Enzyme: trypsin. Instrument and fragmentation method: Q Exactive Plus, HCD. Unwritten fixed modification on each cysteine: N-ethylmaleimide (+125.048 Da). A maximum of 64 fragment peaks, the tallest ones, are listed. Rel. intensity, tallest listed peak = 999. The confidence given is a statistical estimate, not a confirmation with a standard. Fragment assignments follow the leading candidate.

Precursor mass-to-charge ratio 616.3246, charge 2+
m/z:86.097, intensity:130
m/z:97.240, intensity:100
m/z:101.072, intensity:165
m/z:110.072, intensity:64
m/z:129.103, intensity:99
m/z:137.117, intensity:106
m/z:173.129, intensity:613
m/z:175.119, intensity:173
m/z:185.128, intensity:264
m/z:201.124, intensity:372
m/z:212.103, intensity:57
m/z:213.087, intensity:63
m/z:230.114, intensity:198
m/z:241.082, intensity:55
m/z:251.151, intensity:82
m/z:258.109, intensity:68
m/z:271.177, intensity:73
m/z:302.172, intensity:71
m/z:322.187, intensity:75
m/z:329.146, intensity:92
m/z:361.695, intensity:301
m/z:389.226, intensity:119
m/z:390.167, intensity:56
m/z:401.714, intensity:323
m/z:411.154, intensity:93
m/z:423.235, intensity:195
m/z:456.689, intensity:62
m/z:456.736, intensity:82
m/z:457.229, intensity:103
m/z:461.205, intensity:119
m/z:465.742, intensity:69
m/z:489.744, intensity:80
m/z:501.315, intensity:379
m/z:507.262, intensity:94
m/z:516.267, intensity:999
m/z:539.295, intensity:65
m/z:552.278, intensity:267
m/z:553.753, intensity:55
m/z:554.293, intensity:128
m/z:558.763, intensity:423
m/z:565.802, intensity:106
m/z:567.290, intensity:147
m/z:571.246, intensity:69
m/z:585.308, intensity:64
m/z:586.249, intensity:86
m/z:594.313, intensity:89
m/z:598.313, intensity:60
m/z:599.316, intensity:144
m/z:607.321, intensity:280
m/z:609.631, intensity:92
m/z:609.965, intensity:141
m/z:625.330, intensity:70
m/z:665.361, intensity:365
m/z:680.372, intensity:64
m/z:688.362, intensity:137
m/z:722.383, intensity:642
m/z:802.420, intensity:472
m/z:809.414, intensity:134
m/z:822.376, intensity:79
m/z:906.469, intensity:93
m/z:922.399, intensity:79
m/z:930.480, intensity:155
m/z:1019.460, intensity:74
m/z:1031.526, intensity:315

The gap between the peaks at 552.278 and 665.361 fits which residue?
Peak-to-peak difference 113.083; matches leucine or isoleucine (L/I), residue mass 113.084.

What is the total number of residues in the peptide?
10 residues.

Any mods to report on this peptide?
Yes, specifically a heavy SILAC label on R10.

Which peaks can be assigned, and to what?
185.128 (y1 +R[Label:13C(6)15N(4)]) | 322.187 (y2 +H) | 423.235 (y3 +T) | 552.278 (y4 +E) | 665.361 (y5 +L) | 802.420 (y6 +H) | 401.714 (y6^2) | 930.480 (y7 +Q) | 465.742 (y7^2) | 1031.526 (y8 +T) | 516.267 (y8^2) | 565.802 (y9^2 +V) | 201.124 (b2 +TV) | 302.172 (b3 +T) | 567.290 (b5 +QH) | 680.372 (b6 +L) | 809.414 (b7 +E) | 456.736 (y7-H2O^2) | 457.229 (y7-NH3^2) | 507.262 (y8-H2O^2) | 173.129 (a2) | 539.295 (a5) | 607.321 (p-H2O^2) | 212.103 (internal TQ-H2O) | 230.114 (internal TQ) | 251.151 (internal HL) | 86.097 (L/I immonium) | 101.072 (Q immonium) | 110.072 (H immonium)

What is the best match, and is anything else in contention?
TVTQHLETHR[Label:13C(6)15N(4)]
Assignment confidence: firm

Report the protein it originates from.
DREAM (Strica, Q7KHK9), residues 160 to 169.

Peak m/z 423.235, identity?
You are looking at y3 at m/z 423.235, which corresponds to the last 3 residues (THR), charge 1+.

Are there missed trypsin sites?
None were missed.